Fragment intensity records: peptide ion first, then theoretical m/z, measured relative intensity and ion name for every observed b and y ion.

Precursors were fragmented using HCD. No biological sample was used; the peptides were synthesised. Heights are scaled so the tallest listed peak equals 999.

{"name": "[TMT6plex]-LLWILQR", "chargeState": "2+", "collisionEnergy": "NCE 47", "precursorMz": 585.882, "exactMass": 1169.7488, "masses": [175.119, 303.178, 343.254, 416.262, 456.338, 529.346, 642.418, 715.425, 755.502, 828.509, 868.586], "heights": [809, 140, 809, 110, 999, 90, 689, 90, 170, 90, 30], "ion": ["y1", "y2", "b1", "y3", "b2", "y4", "b3", "y5", "b4", "y6", "b5"]}

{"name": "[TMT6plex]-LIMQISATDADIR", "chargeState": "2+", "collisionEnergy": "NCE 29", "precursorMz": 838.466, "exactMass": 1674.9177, "masses": [175.119, 288.203, 343.254, 456.338, 474.267, 587.379, 715.437, 761.379, 828.521, 848.411, 915.553, 961.495, 986.591, 1087.638, 1089.553, 1202.665, 1220.594, 1273.702, 1333.678, 1388.729, 1501.813], "heights": [120, 999, 220, 170, 200, 100, 110, 10, 160, 100, 10, 80, 40, 20, 80, 190, 140, 20, 130, 519, 20], "ion": ["y1", "y2", "b1", "b2", "y4", "b3", "b4", "y7", "b5", "y8", "b6", "y9", "b7", "b8", "y10", "b9", "y11", "b10", "y12", "b11", "b12"]}

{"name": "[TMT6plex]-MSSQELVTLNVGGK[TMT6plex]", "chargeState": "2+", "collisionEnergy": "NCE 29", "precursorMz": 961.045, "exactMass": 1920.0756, "masses": [361.211, 376.276, 433.297, 448.243, 490.319, 535.275, 589.387, 663.333, 703.430, 792.376, 816.514, 905.460, 917.562, 1004.528, 1016.630, 1105.576, 1129.714, 1218.660, 1258.757, 1332.703, 1386.815, 1431.771, 1473.847, 1545.814, 1560.879], "heights": [360, 200, 200, 160, 759, 120, 280, 200, 599, 559, 320, 639, 999, 839, 400, 280, 280, 160, 120, 160, 40, 160, 80, 40, 120], "ion": ["b1", "y1", "y2", "b2", "y3", "b3", "y4", "b4", "y5", "b5", "y6", "b6", "y7", "b7", "y8", "b8", "y9", "b9", "y10", "b10", "y11", "b11", "y12", "b13", "y13"]}

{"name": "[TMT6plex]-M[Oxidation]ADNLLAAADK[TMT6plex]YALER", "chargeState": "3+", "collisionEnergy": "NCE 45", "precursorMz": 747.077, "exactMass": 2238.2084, "masses": [175.119, 304.162, 377.206, 417.246, 448.243, 488.283, 504.806, 563.270, 597.838, 633.356, 651.346, 668.875, 677.313, 725.417, 790.397, 838.980, 903.481, 932.012, 1008.604, 1123.631, 1194.668, 1265.705, 1336.742, 1449.826], "heights": [999, 97, 97, 61, 49, 171, 536, 97, 61, 85, 195, 85, 341, 110, 146, 85, 37, 37, 402, 97, 134, 219, 366, 158], "ion": ["y1", "y2", "b1", "y3", "b2", "y4", "y6++", "b3", "y8++", "y9++", "y5", "y10++", "b4", "y11++", "b5", "y13++", "b6", "y15++", "y6", "y7", "y8", "y9", "y10", "y11"]}